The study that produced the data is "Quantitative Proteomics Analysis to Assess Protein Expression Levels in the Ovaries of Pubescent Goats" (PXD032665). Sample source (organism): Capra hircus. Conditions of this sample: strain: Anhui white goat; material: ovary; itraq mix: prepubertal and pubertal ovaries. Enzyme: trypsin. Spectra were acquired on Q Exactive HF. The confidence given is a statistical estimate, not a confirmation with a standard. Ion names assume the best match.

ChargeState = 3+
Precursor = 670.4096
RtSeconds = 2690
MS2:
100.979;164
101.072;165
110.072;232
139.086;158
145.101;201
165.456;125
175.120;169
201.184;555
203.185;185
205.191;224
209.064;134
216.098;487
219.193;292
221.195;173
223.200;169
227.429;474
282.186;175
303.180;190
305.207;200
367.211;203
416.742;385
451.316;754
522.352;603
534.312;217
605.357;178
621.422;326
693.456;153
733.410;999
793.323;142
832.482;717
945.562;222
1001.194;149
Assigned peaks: immonium Q = 101.07, y1 = 451.32, y2 = 522.35, b2 = 534.31, b3 = 605.36, y3 = 621.42, b4 = 733.41, b5 = 832.48, b6 = 945.56
Likeliest peptide: (itraq8)-TQAQVLSAATIVAK(itraq8), secure
Molecular formula: C75[13C]14H157N23[15N]2O26
Calculated monoisotopic mass: 2008.2142 Da
Error: -3.6 ppm
Cleavages seen: 8 of 13